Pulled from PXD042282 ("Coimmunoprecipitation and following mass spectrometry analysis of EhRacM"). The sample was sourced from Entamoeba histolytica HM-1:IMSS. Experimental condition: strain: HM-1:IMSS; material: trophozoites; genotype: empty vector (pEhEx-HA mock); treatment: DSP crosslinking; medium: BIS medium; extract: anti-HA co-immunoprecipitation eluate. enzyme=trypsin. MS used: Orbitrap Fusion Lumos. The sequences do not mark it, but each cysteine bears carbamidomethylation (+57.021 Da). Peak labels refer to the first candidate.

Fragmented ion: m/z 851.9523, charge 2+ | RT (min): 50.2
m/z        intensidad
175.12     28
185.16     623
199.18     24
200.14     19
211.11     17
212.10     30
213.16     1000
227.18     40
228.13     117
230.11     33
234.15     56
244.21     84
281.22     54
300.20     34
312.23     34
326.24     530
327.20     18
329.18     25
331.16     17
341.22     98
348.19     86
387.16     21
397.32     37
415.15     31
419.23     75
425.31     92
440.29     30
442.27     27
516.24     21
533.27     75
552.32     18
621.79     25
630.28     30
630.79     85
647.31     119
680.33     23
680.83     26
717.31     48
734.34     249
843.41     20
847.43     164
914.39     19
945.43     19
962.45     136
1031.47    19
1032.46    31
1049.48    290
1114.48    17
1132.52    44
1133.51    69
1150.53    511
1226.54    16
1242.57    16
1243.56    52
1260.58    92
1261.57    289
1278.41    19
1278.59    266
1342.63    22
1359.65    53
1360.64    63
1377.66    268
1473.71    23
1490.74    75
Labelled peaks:
mz,ion
234.15,y2
348.19,y3
419.23,y4
533.27,y5
647.31,y6
734.34,y7
847.43,y8
962.45,y9
1049.48,y10
1150.53,y11
1278.59,y12
1377.66,y13
1490.74,y14
213.16,b2
326.24,b3
425.31,b4
331.16,y3-NH3
516.24,y5-NH3
630.28,y6-NH3
717.31,y7-NH3
945.43,y9-NH3
1031.47,y10-H2O
1032.46,y10-NH3
1132.52,y11-H2O
1133.51,y11-NH3
1260.58,y12-H2O
1261.57,y12-NH3
630.79,y12-H2O++
1359.65,y13-H2O
1360.64,y13-NH3
680.33,y13-H2O++
680.83,y13-NH3++
1473.71,y14-NH3
185.16,a2
397.32,a4
199.18,int(II-CO)
200.14,int(VQ-CO)
212.10,int(QT-H2O)
227.18,int(II)
228.13,int(VQ)
230.11,int(QT)
329.18,int(VQT)
341.22,int(IVQ)
387.16,int(SNNA)
442.27,int(IVQT)
Candidate: VIIVQTSDLSNNANSK, secure, 99%
Mods: none; Calculated monoisotopic mass: 1701.8897 Da; Share of listed intensity explained: 92%; Bond coverage: 13 of 15; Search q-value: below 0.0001; From protein: Uncharacterized protein (EHI_185450, B1N494); Position in protein: 51-66; Species: Entamoeba histolytica; Order taken from the database: V1-I2, S15-K16